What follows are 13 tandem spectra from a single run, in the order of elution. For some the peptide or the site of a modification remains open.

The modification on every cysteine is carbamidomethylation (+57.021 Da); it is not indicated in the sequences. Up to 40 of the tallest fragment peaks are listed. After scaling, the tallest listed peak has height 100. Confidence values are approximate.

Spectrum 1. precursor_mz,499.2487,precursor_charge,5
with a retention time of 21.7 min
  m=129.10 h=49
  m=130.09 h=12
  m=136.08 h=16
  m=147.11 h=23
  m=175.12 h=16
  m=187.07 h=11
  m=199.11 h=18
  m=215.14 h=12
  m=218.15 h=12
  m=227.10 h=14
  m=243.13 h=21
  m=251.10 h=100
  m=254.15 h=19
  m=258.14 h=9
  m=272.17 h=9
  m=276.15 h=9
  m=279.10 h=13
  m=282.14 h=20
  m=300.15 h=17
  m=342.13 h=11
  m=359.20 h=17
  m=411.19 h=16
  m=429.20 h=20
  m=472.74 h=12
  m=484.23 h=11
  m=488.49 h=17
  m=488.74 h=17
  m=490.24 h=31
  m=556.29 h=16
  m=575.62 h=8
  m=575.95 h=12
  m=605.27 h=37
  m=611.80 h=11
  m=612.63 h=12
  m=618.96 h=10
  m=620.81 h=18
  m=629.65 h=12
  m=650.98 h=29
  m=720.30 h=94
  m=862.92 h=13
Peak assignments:
y1	147.11
y2	218.15
y14^2+	862.92
y14^3+	575.62
y16^3+	650.98
b2	187.07
b3	300.15
b4	429.20
y1-H2O	129.10
y1-NH3	130.09
b3-H2O	282.14
b4-H2O	411.19
int. PED	342.13
y14^3+ isotope	575.95
Interpretation: EGLELPEDEEEKKKM(ox)EESKAK (prob. 0.90)
Calculated mass: 2491.2000 Da; Intensity explained: 31%; Organism: Homo sapiens; Residues the ladder does not order: E1-G2, P6-E7, D8-K19

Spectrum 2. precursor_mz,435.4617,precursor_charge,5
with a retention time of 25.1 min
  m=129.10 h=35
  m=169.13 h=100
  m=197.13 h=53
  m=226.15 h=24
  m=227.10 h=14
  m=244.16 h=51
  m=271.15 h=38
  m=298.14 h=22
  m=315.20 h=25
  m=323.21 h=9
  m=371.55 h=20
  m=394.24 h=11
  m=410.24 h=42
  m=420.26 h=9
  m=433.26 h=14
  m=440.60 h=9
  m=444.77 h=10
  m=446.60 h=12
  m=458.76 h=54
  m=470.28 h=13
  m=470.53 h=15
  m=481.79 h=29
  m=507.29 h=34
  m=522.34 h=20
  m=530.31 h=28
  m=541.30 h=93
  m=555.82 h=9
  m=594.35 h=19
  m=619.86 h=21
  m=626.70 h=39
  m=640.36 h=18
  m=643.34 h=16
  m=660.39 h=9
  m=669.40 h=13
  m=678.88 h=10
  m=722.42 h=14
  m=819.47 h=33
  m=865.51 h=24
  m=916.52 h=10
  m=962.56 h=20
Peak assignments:
y2	244.16
y3	315.20
y5	541.30
y5^2+	271.15
y6	640.36
y8	865.51
y8^2+	433.26
y9	962.56
y9^2+	481.79
y10^2+	530.31
y13^2+	678.88
y17^3+	594.35
y18^3+	626.70
b2	197.13
y1-H2O	129.10
y2-H2O	226.15
a2	169.13
int. PE	227.10
int. PEA	298.14
int. PPK	323.21
int. PPAK	394.24
int. PPPK	420.26
int. PPAKK	522.34
Interpretation: VPVPPAKKPEAPPPKVPEAPK (prob. 0.99)
Calculated mass: 2172.2671 Da; Intensity explained: 68%; Organism: Homo sapiens; Residues the ladder does not order: V1-P2, P5-K8, P9-A11, P14-K15, P17-E18, P20-K21

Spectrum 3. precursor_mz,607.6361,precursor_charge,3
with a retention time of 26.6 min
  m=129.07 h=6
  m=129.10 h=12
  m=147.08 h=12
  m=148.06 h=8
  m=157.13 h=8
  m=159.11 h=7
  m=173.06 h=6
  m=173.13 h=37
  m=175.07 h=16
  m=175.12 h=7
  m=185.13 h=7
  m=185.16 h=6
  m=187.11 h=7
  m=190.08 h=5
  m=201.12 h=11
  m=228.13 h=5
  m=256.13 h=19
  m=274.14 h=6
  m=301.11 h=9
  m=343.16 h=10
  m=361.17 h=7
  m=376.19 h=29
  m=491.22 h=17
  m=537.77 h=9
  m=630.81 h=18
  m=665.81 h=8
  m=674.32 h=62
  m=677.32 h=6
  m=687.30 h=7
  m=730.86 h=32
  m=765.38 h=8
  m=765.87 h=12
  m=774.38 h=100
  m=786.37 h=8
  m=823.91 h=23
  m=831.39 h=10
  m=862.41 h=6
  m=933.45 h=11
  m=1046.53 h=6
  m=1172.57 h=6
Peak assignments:
y1	175.12
y4	376.19
y5	491.22
y8	831.39
y10^2+	537.77
y11^2+	630.81
y12^2+	674.32
y13^2+	730.86
y14^2+	774.38
y15^2+	823.91
b2	175.07
b3	274.14
b4	361.17
y12-NH3^2+	665.81
y14-H2O^2+	765.38
y14-NH3^2+	765.87
b3-H2O	256.13
b4-H2O	343.16
a2	147.08
int. SV-CO	159.11
int. DG	173.06
int. SL-CO	173.13
int. SV	187.11
int. SL	201.12
Interpretation: SSVSLSWSRPKDDGGSR (prob. 0.99)
Calculated mass: 1819.8813 Da; Intensity explained: 80%; Organism: Homo sapiens; Residues the ladder does not order: S8-R9, P10-D12, G14-S16

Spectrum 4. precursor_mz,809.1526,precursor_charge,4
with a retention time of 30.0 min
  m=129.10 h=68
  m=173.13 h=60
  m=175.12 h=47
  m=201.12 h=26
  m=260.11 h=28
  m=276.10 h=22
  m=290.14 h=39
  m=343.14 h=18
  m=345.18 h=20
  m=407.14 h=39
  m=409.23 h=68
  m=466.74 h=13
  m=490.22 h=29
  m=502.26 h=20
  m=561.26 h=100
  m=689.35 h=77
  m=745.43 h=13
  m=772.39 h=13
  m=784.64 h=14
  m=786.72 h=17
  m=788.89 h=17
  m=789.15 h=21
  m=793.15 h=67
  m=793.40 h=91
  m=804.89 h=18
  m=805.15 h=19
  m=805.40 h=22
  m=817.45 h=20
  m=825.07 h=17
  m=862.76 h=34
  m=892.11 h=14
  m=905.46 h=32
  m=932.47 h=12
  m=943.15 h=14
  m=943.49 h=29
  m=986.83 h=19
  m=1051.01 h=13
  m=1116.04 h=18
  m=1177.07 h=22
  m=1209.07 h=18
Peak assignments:
y1	175.12
y2	290.14
y4	490.22
y5	561.26
y6	689.35
y6^2+	345.18
y7	817.45
y7^2+	409.23
y8	932.47
y8^2+	466.74
y9^2+	502.26
y19^2+	1051.01
y21^3+	786.72
y22^3+	825.07
y23^3+	862.76
y24^3+	905.46
y25^3+	943.15
y26^3+	986.83
y27^4+	772.39
b2	276.10
b3	407.14
b19^2+	1116.04
b21^2+	1209.07
b3-CH4SO	343.14
p-CH4SO^4+	793.15
p-NH3^4+	804.89
int. QM	260.11
p-CH4SO^4+ isotope	793.40
p-NH3^4+ isotope	805.15
p-NH3^4+ 2nd isotope	805.40
y25^3+ isotope	943.49
Interpretation: M(ox)QMLKLDKENALDRAEQAEADKKAAEDR (prob. 0.60); alternatively MQM(ox)LKLDKENALDRAEQAEADKKAAEDR (prob. 0.35)
The site of the modification is ambiguous.
Organism: Homo sapiens

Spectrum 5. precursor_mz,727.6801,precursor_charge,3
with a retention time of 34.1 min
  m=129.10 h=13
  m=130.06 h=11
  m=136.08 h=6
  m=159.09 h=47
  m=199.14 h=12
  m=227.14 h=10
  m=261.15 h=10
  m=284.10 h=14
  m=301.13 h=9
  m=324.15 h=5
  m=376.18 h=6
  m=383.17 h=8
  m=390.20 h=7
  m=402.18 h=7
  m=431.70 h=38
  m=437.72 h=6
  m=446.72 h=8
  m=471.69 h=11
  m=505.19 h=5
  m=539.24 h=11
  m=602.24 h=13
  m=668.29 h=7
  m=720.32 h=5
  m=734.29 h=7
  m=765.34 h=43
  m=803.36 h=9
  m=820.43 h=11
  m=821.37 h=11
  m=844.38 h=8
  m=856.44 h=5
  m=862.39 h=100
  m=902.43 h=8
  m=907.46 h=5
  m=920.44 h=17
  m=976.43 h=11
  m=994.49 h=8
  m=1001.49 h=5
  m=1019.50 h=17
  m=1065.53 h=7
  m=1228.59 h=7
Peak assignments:
y3	261.15
y4	376.18
y5	539.24
y6	668.29
y7	765.34
y7^2+	383.17
y8	862.39
y8^2+	431.70
y9	976.43
b6	720.32
b7	821.37
b8	920.44
b9	1019.50
y1-H2O	129.10
y8-H2O	844.38
b7-H2O	803.36
b7-H2O^2+	402.18
b8-CH4SO	856.44
b8-H2O	902.43
b9-H2O	1001.49
int. VV	199.14
int. WN	301.13
int. PPE	324.15
int. PEYD	505.19
int. PPEYD	602.24
imm. Y	136.08
imm. W	159.09
Interpretation: VSKEEM(ox)TVVWNPPEYDGGK (prob. 0.99)
Calculated mass: 2180.0096 Da; Intensity explained: 80%; Organism: Homo sapiens; Residues the ladder does not order: V1-M6, G17-K19

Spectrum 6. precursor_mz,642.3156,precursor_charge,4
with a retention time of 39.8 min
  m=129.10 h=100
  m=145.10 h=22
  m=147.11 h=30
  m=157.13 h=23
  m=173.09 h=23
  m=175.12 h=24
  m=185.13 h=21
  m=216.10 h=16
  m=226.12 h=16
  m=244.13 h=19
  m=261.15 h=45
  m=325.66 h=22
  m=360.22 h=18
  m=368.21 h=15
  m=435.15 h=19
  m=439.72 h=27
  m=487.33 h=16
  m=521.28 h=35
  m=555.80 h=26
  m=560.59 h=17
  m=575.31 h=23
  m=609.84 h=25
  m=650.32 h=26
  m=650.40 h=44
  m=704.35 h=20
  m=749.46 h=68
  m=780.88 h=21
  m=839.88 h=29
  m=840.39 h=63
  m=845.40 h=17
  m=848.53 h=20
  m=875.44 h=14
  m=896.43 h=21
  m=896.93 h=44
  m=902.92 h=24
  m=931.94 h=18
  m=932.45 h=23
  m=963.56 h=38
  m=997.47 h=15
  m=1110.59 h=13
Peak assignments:
y1	147.11
y2	261.15
y3	360.22
y5	575.31
y6	704.35
b7^2+	439.72
b14^2+	839.88
b15^2+	896.43
b16^2+	931.94
y1-H2O	129.10
y2-NH3	244.13
b16^2+ isotope	932.45
Interpretation: (ac)-KAQHELEEAEERADIAESQVNK (prob. 0.90)
Calculated mass: 2565.2307 Da; Intensity explained: 34%; Organism: Homo sapiens; Residues the ladder does not order: K1-E7, E8-D14, S18-Q19

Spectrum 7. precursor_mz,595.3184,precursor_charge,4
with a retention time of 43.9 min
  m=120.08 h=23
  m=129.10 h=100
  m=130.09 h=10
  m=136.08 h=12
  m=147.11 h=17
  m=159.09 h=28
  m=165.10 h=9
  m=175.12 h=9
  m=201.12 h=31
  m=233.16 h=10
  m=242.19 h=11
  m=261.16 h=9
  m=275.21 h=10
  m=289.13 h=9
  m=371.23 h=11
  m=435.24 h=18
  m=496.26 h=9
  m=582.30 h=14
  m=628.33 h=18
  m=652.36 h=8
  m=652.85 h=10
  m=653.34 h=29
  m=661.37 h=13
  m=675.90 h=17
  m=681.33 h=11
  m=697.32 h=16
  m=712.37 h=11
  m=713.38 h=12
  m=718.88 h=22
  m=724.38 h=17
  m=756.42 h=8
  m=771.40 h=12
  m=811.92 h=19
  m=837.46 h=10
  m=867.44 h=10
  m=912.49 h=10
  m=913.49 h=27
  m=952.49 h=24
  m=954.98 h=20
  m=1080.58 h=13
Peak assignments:
y1	147.11
y2	275.21
y3	435.24
y4	582.30
y5	653.34
y6	724.38
y7	837.46
y8	952.49
y9	1080.58
y11^2+	661.37
y12^2+	718.88
y13^2+	811.92
y16^2+	954.98
b2	242.19
b3	371.23
b7	756.42
b13^2+	771.40
y1-H2O	129.10
y1-NH3	130.09
y11-H2O^2+	652.36
y11-NH3^2+	652.85
y14-NH3^2+	867.44
int. CK	289.13
imm. F	120.08
imm. W	159.09
Interpretation: IKEVSAQWDQLKDLAAFCKK (prob. 0.99)
Calculated mass: 2377.2464 Da; Intensity explained: 69%; Organism: Homo sapiens; Residues the ladder does not order: I1-K2, S5-Q7, Q10-L11

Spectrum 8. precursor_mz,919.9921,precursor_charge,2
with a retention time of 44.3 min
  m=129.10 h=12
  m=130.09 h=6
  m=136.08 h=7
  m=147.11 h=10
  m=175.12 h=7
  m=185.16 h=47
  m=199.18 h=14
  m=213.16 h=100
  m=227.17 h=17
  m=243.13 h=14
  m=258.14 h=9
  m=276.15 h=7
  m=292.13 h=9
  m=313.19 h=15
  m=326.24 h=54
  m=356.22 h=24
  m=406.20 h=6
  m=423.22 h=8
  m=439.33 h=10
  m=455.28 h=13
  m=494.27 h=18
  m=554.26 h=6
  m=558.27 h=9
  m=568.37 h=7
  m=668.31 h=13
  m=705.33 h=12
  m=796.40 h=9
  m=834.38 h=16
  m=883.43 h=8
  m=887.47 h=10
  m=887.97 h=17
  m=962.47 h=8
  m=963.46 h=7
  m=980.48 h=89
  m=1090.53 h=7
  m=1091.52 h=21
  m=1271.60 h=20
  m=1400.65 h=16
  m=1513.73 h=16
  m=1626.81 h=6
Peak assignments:
y1	147.11
y2	276.15
y3	423.22
y4	554.26
y5	668.31
y6	796.40
y7	883.43
y8	980.48
y10	1271.60
y11	1400.65
y12	1513.73
y13	1626.81
b2	213.16
b3	326.24
b4	439.33
b5	568.37
y1-H2O	129.10
y1-NH3	130.09
y2-H2O	258.14
y3-NH3	406.20
y8-H2O	962.47
y8-NH3	963.46
y9-H2O	1090.53
y9-NH3	1091.52
a2	185.16
int. IL-CO	199.18
int. IL	227.17
int. LE	243.13
int. YQ	292.13
int. PSK	313.19
int. ILE	356.22
int. VILE	455.28
int. PSKNM	558.27
int. PSKNMF	705.33
imm. Y	136.08
Interpretation: IVILEYQPSKNMFEK (prob. 0.99)
Calculated mass: 1837.9648 Da; Intensity explained: 90%; Organism: Homo sapiens; Residues the ladder does not order: I1-V2, Y6-Q7

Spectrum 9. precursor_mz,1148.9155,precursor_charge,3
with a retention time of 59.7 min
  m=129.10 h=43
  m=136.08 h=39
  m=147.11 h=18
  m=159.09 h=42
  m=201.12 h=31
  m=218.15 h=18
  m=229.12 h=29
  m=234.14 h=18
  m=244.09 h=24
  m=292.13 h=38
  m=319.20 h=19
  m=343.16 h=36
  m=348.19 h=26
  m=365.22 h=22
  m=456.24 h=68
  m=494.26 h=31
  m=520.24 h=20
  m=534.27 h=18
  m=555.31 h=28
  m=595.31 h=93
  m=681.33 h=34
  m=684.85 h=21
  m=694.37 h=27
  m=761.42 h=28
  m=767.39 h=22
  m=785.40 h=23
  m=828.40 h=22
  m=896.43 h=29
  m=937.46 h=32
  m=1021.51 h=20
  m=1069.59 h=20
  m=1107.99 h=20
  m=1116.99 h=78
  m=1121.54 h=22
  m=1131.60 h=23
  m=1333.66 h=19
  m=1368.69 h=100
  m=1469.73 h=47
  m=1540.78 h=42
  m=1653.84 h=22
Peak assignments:
y1	147.11
y2	234.14
y3	348.19
y4	534.27
y5	681.33
y6	828.40
y8	1069.59
y11	1368.69
y11^2+	684.85
y12	1469.73
y13	1540.78
y14	1653.84
b2	229.12
b4	520.24
b6	761.42
b11	1333.66
b15^2+	896.43
y1-H2O	129.10
a2	201.12
int. NE	244.09
int. YQ	292.13
int. VNE	343.16
imm. Y	136.08
imm. W	159.09
Interpretation: EVYQKIETVNESWNALATPSDKLFFWNSK (prob. 0.99)
Calculated mass: 3443.7038 Da; Intensity explained: 58%; Organism: Homo sapiens; Residues the ladder does not order: E1-V2, Y3-Q4, K5-I6, E7-E11, S12-A15, P19-D21, K22-L23

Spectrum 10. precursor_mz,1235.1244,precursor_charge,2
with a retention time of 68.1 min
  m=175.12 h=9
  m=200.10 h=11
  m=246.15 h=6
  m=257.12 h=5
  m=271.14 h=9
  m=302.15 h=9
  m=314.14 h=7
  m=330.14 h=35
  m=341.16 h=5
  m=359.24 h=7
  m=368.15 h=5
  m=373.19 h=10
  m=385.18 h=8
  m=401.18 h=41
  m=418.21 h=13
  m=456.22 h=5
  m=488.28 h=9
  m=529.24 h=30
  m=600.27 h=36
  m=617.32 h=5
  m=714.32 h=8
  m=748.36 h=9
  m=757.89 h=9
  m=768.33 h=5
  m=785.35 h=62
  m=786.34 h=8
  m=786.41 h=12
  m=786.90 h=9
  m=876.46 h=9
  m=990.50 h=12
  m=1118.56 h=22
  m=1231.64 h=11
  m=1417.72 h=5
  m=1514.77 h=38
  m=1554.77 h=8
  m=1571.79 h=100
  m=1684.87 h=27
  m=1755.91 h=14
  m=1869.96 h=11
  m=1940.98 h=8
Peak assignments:
y1	175.12
y2	246.15
y3	359.24
y4	488.28
y5	617.32
y6	748.36
y7	876.46
y8	990.50
y9	1118.56
y10	1231.64
y11	1417.72
y12	1514.77
y12^2+	757.89
y13	1571.79
y14	1684.87
y15	1755.91
y16	1869.96
y17	1940.98
b3	330.14
b4	401.18
b5	529.24
b6	600.27
b7	714.32
b8	785.35
y13-NH3	1554.77
b8-NH3	768.33
a3	302.15
a4	373.19
int. AQ	200.10
int. ANA	257.12
int. AAQ	271.14
int. QAN	314.14
int. GPW	341.16
int. AQAN	385.18
int. FAAQ	418.21
Interpretation: (pyro)-QFAAQANAIGPWIQNKMEEIAR (prob. 0.99)
Calculated mass: 2468.2271 Da; Intensity explained: 94%; Organism: Homo sapiens; Residues the ladder does not order: Q1-A3

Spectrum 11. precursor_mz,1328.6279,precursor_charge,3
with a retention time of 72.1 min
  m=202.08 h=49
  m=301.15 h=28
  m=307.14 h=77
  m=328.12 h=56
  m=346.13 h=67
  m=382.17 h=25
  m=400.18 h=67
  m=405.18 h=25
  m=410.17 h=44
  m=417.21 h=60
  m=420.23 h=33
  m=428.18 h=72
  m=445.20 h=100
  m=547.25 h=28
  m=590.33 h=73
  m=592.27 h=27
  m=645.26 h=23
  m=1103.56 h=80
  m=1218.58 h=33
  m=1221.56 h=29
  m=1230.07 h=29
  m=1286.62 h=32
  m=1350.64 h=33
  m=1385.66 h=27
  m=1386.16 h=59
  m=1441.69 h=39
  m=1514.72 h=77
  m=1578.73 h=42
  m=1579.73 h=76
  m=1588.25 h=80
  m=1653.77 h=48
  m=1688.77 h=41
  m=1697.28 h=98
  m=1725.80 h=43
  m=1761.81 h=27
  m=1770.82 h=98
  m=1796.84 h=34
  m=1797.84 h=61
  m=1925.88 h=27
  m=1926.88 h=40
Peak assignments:
y2	307.14
y3	420.23
y5	590.33
y9	1103.56
y10	1218.58
y13	1578.73
y14	1725.80
y15	1796.84
y16	1925.88
y23^2+	1385.66
b4	346.13
b5	445.20
b6	592.27
y29-NH3^2+	1761.81
b4-H2O	328.12
b5-NH3	428.18
a5	417.21
int. SN	202.08
int. SNV	301.15
int. FEQ	405.18
y23^2+ isotope	1386.16
y13 isotope	1579.73
y15 isotope	1797.84
y16 isotope	1926.88
Interpretation: GSSNVFSMFEQAQIQEFKEAFSCIDQNRDGIICK (prob. 0.90)
Calculated mass: 3982.8288 Da; Intensity explained: 61%; Organism: Homo sapiens; Residues the ladder does not order: G1-N4, S7-Q11, A12-K18, S22-I24, Q26-D29, G30-I31, C33-K34

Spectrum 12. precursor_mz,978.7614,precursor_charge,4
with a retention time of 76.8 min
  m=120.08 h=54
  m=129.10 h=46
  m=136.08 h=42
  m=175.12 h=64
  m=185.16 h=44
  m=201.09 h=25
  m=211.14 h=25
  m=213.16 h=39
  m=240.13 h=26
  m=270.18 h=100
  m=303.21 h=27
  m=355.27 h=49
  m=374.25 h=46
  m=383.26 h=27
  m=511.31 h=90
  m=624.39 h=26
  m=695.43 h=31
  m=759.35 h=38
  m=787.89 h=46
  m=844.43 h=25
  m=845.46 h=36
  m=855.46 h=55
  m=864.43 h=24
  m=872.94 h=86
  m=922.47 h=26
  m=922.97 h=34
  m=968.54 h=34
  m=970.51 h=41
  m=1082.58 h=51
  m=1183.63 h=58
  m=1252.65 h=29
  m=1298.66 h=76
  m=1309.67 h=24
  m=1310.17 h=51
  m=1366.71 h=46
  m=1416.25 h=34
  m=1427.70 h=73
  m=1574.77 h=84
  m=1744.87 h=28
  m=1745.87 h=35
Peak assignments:
y1	175.12
y7	845.46
y22^2+	1309.67
b2	201.09
b7	759.35
imm. F	120.08
y22^2+ isotope	1310.17
Interpretation: AEAEEKTPLLVLDDVELMPRPLLDELHGFLQPQR (prob. 0.60); alternatively something unlisted (prob. 0.40)

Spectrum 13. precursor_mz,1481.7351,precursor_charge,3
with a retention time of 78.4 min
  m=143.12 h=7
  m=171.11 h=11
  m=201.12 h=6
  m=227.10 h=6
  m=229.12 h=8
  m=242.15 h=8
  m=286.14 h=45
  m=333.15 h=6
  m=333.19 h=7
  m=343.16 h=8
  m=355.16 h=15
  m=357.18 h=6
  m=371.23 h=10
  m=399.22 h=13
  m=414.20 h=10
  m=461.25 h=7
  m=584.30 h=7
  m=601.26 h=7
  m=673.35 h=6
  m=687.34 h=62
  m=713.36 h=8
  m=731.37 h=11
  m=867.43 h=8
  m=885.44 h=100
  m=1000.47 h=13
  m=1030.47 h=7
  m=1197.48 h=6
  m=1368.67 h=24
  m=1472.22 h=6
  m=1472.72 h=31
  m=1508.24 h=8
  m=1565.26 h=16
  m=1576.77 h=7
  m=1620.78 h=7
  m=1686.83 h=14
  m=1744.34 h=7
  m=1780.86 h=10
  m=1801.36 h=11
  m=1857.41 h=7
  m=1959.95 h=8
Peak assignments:
y2	333.19
y3	461.25
y5	687.34
y7	885.44
y8	1000.47
y12	1368.67
y26^2+	1472.22
b2	171.11
b3	286.14
b4	399.22
b6	584.30
b7	731.37
y7-H2O	867.43
y29-NH3^2+	1620.78
b7-H2O	713.36
b27-NH3^2+	1472.72
a2	143.12
a4	371.23
int. SI	201.12
int. PE	227.10
int. LD	229.12
int. LQ	242.15
int. QGF	333.15
int. LND	343.16
int. PEQ	355.16
int. DLQ	357.18
int. DLQG	414.20
int. PEFSIV	673.35
Interpretation: GLDLQGFLNDLENAPEFSIVVLHACAHNPTGIDPTPEQWK (prob. 0.90)
Calculated mass: 4442.1641 Da; Intensity explained: 81%; Organism: Homo sapiens; Residues the ladder does not order: G1-L2, Q5-G6, L8-A14, P15-N28, P29-I32, P34-T35, P36-E37, W39-K40

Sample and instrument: This one is from Homo sapiens. Protein digestion was performed with trypsin. Ions fragmented via HCD.